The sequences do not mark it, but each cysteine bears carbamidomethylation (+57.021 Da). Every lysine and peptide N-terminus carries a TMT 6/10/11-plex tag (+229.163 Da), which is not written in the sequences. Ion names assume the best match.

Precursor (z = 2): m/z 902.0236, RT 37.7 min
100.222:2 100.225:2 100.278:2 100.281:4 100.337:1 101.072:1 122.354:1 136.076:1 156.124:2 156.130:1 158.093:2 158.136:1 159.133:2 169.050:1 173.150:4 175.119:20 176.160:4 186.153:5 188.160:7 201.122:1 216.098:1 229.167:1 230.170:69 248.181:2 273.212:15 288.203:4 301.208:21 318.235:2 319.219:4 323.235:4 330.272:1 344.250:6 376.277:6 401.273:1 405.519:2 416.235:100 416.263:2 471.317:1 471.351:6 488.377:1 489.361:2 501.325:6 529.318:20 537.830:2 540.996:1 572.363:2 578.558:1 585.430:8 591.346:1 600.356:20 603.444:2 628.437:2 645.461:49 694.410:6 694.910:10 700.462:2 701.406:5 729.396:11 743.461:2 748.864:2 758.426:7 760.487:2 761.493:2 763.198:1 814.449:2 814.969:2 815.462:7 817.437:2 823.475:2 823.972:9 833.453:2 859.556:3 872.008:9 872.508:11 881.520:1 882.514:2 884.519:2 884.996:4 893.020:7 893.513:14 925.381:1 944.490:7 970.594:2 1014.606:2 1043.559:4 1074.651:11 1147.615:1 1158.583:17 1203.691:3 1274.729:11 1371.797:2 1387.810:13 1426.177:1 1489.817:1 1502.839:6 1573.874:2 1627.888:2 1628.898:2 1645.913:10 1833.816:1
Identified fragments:
| m/z | ion |
|---|---|
| 175.119 | y1+ |
| 288.203 | y2+ |
| 645.461 | y3+ |
| 760.487 | y4+ |
| 859.556 | y5+ |
| 1074.651 | y7+ |
| 537.830 | y7++ |
| 1203.691 | y8+ |
| 1274.729 | y9+ |
| 1387.810 | y10+ |
| 694.410 | y10++ |
| 1502.839 | y11+ |
| 301.208 | b1+ |
| 416.235 | b2+ |
| 529.318 | b3+ |
| 600.356 | b4+ |
| 729.396 | b5+ |
| 944.490 | b7+ |
| 1043.559 | b8+ |
| 1158.583 | b9+ |
| 758.426 | b10++ |
| 814.969 | b11++ |
| 158.093 | y1-NH3+ |
| 628.437 | y3-NH3+ |
| 743.461 | y4-NH3+ |
| 970.594 | y6-NH3+ |
| 273.212 | a1+ |
| 501.325 | a3+ |
| 572.363 | a4+ |
| 701.406 | a5+ |
| 893.020 | precursor-H2O++ |
| 893.513 | precursor-NH3++ |
| 216.098 | SQ internal |
| 471.351 | KL internal |
| 101.072 | Q immonium |
| 230.170 | cleaved tag |
Possible peptides:
1. ADIAESQVN(deam)KLR | very high
Formula: C72[13C]8H137N19[15N]2O25; Monoisotopic mass: 1802.0304 Da; Matched intensity: 71%; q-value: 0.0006

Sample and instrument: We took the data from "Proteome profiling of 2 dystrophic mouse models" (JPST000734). The sample was taken from Mus musculus. The sample: strain: C57BL/6 background; material: tibialis anterior muscle; health: mixed: healthy and Duchenne muscular dystrophy models; multiplexed genotypes: wild type, mdx, mdx52 (3 mice each); fraction: IEF fraction 49. Digested with trypsin. Note that the data were acquired on Q Exactive with HCD fragmentation.